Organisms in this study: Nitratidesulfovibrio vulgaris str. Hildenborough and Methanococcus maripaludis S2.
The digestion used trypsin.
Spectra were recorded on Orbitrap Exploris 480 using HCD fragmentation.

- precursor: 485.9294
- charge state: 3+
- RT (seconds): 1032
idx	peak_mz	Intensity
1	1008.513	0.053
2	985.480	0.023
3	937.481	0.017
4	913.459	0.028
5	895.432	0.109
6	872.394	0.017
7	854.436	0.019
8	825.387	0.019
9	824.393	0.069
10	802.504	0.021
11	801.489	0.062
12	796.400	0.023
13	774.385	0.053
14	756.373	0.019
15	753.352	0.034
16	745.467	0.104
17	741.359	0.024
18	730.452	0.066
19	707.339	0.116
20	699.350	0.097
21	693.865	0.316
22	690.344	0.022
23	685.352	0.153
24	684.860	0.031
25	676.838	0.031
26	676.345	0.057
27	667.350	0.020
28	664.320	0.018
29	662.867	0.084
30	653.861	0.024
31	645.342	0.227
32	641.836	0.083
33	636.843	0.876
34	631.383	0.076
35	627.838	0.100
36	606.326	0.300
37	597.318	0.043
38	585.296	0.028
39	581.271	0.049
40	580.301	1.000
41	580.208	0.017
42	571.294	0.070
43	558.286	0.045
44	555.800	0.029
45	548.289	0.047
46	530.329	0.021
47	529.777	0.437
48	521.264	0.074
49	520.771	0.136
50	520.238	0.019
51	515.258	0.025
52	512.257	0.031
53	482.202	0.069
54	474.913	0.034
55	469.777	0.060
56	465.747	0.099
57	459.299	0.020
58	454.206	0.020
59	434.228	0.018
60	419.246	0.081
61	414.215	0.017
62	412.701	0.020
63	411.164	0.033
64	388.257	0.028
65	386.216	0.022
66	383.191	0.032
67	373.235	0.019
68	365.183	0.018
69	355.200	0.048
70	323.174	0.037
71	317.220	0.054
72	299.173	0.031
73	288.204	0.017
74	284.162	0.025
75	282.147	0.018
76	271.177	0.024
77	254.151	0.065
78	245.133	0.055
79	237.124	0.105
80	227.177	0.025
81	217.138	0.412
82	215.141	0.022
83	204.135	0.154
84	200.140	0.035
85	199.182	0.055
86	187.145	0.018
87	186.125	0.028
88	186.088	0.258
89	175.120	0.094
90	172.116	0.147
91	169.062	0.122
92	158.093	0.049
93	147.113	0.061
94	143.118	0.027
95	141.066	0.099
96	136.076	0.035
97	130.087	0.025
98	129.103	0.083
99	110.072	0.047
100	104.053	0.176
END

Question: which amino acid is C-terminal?
That is lysine (K).

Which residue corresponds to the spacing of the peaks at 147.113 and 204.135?
Difference 57.022, in line with glycine (G) (residue mass 57.021).

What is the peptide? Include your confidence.
MITGDHAVTAAAIGK
Confidence: 99%
Not ruled out: nothing close

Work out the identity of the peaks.
147.113 = y1; 204.135 = y2; 317.220 = y3; 388.257 = y4; 459.299 = y5; 530.329 = y6; 631.383 = y7; 730.452 = y8; 801.489 = y9; 469.777 = y10 2+; 555.800 = y12 2+; 606.326 = y13 2+; 662.867 = y14 2+; 245.133 = b2; 129.103 = y1-H2O; 130.087 = y1-NH3; 186.125 = y2-H2O; 597.318 = y13-H2O 2+; 653.861 = y14-H2O 2+; 217.138 = a2; 411.164 = internal TGDH; 104.053 = imm(M); 110.072 = imm(H)
Probable second peptide in the scan: ANLTQREPEMLR (3+, m/z 486.59): 175.120 = y1; 186.088 = b2; 288.204 = y2; 299.173 = b3; 419.246 = y3; 548.289 = y4; 645.342 = y5; 774.385 = y6